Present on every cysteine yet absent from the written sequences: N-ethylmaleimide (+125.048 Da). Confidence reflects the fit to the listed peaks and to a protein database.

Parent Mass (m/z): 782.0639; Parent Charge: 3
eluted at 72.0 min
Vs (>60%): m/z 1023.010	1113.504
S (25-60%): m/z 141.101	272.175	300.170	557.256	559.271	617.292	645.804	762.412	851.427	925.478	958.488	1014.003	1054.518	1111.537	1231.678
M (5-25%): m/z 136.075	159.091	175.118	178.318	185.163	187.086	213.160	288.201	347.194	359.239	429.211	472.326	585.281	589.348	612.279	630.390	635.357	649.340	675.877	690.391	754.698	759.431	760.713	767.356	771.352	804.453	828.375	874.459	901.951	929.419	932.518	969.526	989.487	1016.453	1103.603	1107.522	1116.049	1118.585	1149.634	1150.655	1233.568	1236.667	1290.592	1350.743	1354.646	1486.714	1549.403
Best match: IWEITPHILQPSTGPDPDAEK
Estimated confidence: 0.99
Mods: none
Formula: C106H162N26O34
Precursor mass error: -2.0 ppm
Intensity explained: 48%
Neutral mass: 2343.170 Da
Stretches of unproven order: P6-I8, L9-Q10, P15-D16, P17-D18, A19-K21
Assigned peaks: 159.091 -> imm. W, 272.175 -> a2, 300.170 -> b2, 347.194 -> y3, 429.211 -> b3, 557.256 -> y11(2+), 559.271 -> y5, 589.348 -> internal PHILQ, 612.279 -> y12-H2O(2+), 771.352 -> y7, 828.375 -> y8, 851.427 -> y16(2+), 901.951 -> y17(2+), 929.419 -> y9, 958.488 -> y18(2+), 1014.003 -> y19-H2O(2+), 1016.453 -> y10, 1023.010 -> y19(2+), 1113.504 -> y11, 1116.049 -> y20(2+), 1231.678 -> b10, 1354.646 -> y13

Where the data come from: The study's record names Yarrowia lipolytica and Rhodotorula toruloides. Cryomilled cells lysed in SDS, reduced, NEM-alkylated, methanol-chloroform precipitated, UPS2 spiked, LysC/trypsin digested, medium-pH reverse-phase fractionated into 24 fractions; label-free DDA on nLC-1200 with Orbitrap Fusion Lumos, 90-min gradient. Recorded for this sample: strain: IFO0880; material: cells; method: label-free data-dependent acquisition, Orbitrap Fusion Lumos. The enzyme used for digestion was trypsin. Peptide fragmentation: HCD.